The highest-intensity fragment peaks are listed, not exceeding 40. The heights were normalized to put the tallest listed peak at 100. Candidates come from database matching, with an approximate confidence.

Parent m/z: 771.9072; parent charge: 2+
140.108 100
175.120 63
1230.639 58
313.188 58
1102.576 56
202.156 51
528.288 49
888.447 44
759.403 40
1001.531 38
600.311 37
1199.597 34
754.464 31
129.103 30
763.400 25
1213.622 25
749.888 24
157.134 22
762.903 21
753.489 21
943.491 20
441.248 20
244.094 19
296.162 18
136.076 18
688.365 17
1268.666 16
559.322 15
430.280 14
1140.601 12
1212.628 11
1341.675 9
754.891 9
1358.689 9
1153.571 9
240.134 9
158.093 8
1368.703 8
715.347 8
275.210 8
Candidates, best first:
  K[+56.0262]QQTLEAEEAK[+56.0262]R | 0.85
  [+56.0262]-KQQTLEAEEAK[+56.0262]R | 0.05
Modifications: propionylation on K1 and propionylation on K11
Chemical formula: C65H111N19O24
Monoisotopic mass: 1541.8049 Da
Precursor error: -3.3 ppm
Explained intensity: 54%
Bond coverage: 10 of 11
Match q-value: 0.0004
Protein: Drebrin (DBN1, Q16643)
Protein positions: 238-249
Protein's organism: Homo sapiens
Precursor neutral mass: 1541.800 Da
Peak assignments, assuming the first: 157.134 a1, 158.093 y1-NH3, 175.120 y1, 296.162 b2-NH3, 313.188 b2, 430.280 y3, 441.248 b3, 559.322 y4, 688.365 y5, 759.403 y6, 762.903 precursor-H2O++, 763.400 precursor-NH3++, 888.447 y7, 1001.531 y8, 1102.576 y9, 1212.628 y10-H2O, 1213.622 y10-NH3, 1230.639 y10, 1341.675 y11-NH3, 1358.689 y11, 1368.703 b11

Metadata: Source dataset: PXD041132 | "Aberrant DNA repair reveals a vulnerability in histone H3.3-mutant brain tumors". The sample is from Homo sapiens. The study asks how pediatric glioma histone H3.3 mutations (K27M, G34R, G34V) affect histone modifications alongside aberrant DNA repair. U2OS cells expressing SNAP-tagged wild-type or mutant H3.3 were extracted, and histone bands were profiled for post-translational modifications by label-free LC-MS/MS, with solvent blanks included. Sample details: strain: U2OS; material: cells (histone gel bands from total extract). Proteolysis was carried out with trypsin. The instrument was Q Exactive HF, and the fragmentation method was HCD.